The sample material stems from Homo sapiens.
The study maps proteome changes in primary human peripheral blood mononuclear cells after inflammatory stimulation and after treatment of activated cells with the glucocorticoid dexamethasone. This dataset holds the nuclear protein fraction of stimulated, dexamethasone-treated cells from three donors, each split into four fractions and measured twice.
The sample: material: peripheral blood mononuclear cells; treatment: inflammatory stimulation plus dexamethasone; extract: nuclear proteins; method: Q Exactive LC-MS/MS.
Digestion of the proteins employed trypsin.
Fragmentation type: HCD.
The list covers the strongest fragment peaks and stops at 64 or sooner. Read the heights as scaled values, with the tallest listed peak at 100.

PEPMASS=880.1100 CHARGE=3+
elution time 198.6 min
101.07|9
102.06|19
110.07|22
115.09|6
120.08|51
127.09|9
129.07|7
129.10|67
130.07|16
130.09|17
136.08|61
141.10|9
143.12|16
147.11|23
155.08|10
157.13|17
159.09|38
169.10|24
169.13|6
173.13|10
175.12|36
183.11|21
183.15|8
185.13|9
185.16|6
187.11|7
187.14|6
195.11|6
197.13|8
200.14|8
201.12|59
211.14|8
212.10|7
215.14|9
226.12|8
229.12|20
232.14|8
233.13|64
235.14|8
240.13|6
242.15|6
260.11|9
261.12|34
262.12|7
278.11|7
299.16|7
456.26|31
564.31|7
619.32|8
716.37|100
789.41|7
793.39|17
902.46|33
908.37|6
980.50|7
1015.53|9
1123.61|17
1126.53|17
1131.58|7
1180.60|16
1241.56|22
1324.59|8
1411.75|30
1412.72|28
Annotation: 102.06 = a_1, 120.08 = imm. F, 136.08 = imm. Y, 141.10 = PA-CO internal, 157.13 = AL-CO internal, 159.09 = imm. W, 169.10 = PA internal, 169.13 = VP-CO internal, 175.12 = y_1, 185.13 = AL internal, 197.13 = VP internal, 200.14 = AK internal, 201.12 = a_2, 229.12 = b_2, 233.13 = PY-CO internal, 261.12 = PY internal, 262.12 = FN internal, 278.11 = NY internal, 456.26 = y_4, 619.32 = y_5, 716.37 = y_6, 902.46 = y_7, 1015.53 = y_8, 1411.75 = y_12
Best match: EVPYFNYNAKPALDIWPYPSPR selected as M+1
Probability: 0.85
Molecular formula: C127H177N29O33; Calculated monoisotopic mass: 2636.3064 Da; Share of listed intensity explained: 58%; Bonds covered: 8 of 21; Source protein: Nucleosome-remodeling factor subunit BPTF (BPTF, Q12830); Precursor neutral mass: 2637.308 Da (M+1 peak); Stretches of unproven order: E1-V2, P3-K10, P11-D14, P19-P21